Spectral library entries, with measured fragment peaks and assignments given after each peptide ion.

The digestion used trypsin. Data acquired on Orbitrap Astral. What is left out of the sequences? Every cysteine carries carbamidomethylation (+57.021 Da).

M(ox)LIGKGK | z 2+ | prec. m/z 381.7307
120.080 ... 25
145.097 ... 19
175.118 ... 20
233.131 ... 88 [a2]
235.126 ... 19
261.126 ... 19 [b2]
276.166 ... 23
349.731 ... 74 [precursor-CH4SO^2]
374.210 ... 21 [b3]
389.250 ... 73 [y4]
502.333 ... 100 [y5]
593.328 ... 22
615.417 ... 16 [y6]
625.401 ... 53
How sure: almost certain, 98%

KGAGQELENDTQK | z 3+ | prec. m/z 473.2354
129.102 ... 22 [y1-H2O]
160.042 ... 14
178.053 ... 100
262.056 ... 13
376.218 ... 13 [y3]
425.213 ... 13 [b5-NH3]
442.240 ... 32 [b5]
491.245 ... 12 [y4]
571.282 ... 69 [b6]
605.288 ... 33 [y5]
716.318 ... 15 [y6-H2O]
734.330 ... 54 [y6]
How sure: almost certain, 99%

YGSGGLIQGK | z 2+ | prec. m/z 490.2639
129.102 ... 14 [y1-H2O]
136.075 ... 100 [Imm-Y]
148.076 ... 8
178.053 ... 8
193.097 ... 15 [a2]
204.134 ... 20 [y2]
221.092 ... 26 [b2]
314.181 ... 7 [y3-H2O]
315.165 ... 18 [y3-NH3]
332.192 ... 16 [y3]
400.984 ... 16
401.984 ... 59
402.981 ... 34
445.276 ... 7 [y4]
472.744 ... 8
481.259 ... 14 [precursor-H2O^2]
672.403 ... 19 [y7]
759.435 ... 24 [y8]
816.456 ... 26 [y9]
How sure: almost certain, 99%

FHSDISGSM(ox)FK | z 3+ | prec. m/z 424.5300
110.071 ... 26 [Imm-H]
117.066 ... 11 [int(SG-CO)]
120.081 ... 22 [Imm-F]
129.102 ... 11 [y1-H2O]
145.061 ... 16 [int(SG)]
147.113 ... 14 [y1]
166.061 ... 10
244.100 ... 11 [b4^2]
257.139 ... 10 [a2]
264.627 ... 8 [y4^2]
268.108 ... 23
277.640 ... 8
278.131 ... 10
284.132 ... 7 [y5-H2O^2]
285.134 ... 77 [b2]
286.644 ... 30
292.096 ... 8 [int(GSM(ox))]
294.181 ... 23 [y2]
327.649 ... 10 [y6-H2O^2]
336.655 ... 13 [y6^2]
340.125 ... 19 [int(HSD)]
344.158 ... 7 [b6^2]
372.166 ... 17 [b3]
377.218 ... 7 [y3-CH4SO]
418.859 ... 9
441.216 ... 19 [y3]
453.208 ... 8 [int(HSDI)]
464.250 ... 16 [y4-CH4SO]
469.182 ... 21 [b4-H2O]
487.193 ... 100 [b4]
503.261 ... 12
504.218 ... 19
521.271 ... 44 [y5-CH4SO]
528.248 ... 39 [y4]
567.258 ... 15 [y5-H2O]
572.282 ... 25 [a5]
582.268 ... 7 [b5-H2O]
585.269 ... 99 [y5]
590.293 ... 6
600.277 ... 55 [b5]
608.303 ... 34 [y6-CH4SO]
654.290 ... 13 [y6-H2O]
672.301 ... 48 [y6]
687.308 ... 6 [b6]
How sure: almost certain, 99%